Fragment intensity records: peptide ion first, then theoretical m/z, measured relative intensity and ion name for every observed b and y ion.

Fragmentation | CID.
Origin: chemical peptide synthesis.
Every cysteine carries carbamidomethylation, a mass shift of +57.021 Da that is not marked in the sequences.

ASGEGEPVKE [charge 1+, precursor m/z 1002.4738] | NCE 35
'375.2238' '2' = y3
'472.2766' '100' = y4
'531.2045' '5' = b6
'601.3192' '4' = y5
'628.2573' '2' = b7
'658.3406' '45' = y6
'727.3257' '72' = b8
'787.3832' '8' = y7
'844.4047' '30' = y8
'855.4207' '25' = b9
'931.4367' '8' = y9

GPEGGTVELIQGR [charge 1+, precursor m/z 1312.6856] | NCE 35
'473.2831' '2' = y4
'586.3671' '25' = y5
'715.4097' '3' = y6
'727.3257' '2' = b8
'814.4781' '4' = y7
'840.4098' '3' = b9
'915.5258' '3' = y8
'953.4938' '3' = b10
'972.5472' '5' = y9
'1029.5687' '100' = y10
'1081.5524' '2' = b11
'1138.5739' '1' = b12
'1158.6113' '24' = y11
'1255.6641' '4' = y12

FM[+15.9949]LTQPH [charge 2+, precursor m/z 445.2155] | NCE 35
'156.0768' '4' = y1
'253.1295' '23' = y2
'295.1111' '37' = b2
'298.1635' '2' = y5++
'371.6812' '6' = y6++
'381.1881' '7' = y3
'408.1952' '19' = b3
'482.2358' '29' = y4
'509.2428' '6' = b4
'595.3198' '100' = y5
'637.3014' '7' = b5
'734.3542' '2' = b6
'742.3552' '4' = y6

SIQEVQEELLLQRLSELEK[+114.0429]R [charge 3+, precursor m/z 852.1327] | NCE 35
'329.1819' '5' = b3
'394.7167' '2' = y5++
'417.2568' '9' = y2
'438.2327' '1' = y6++
'458.2245' '8' = b4
'546.2994' '6' = y3
'557.2930' '9' = b5
'572.8253' '11' = y8++
'636.8546' '19' = y9++
'659.3835' '9' = y4
'685.3515' '4' = b6
'693.3966' '44' = y10++
'749.9387' '22' = y11++
'783.9279' '14' = b13++
'788.4261' '9' = y5
'806.4807' '18' = y12++
'814.3941' '13' = b7
'840.4700' '12' = b14++
'871.0020' '25' = y13++
'875.4581' '19' = y6
'883.9860' '2' = b15++
'935.5233' '35' = y14++
'943.4367' '3' = b8
'948.5073' '2' = b16++
'988.5422' '9' = y7
'999.5526' '43' = y15++
'1005.0493' '2' = b17++
'1049.0868' '25' = y16++
'1056.5208' '5' = b9
'1069.5706' '3' = b18++
'1113.6080' '94' = y17++
'1169.6049' '26' = b10
'1177.6373' '100' = y18++
'1190.6395' '2' = b19++
'1282.6890' '3' = b11
'1410.7474' '2' = b12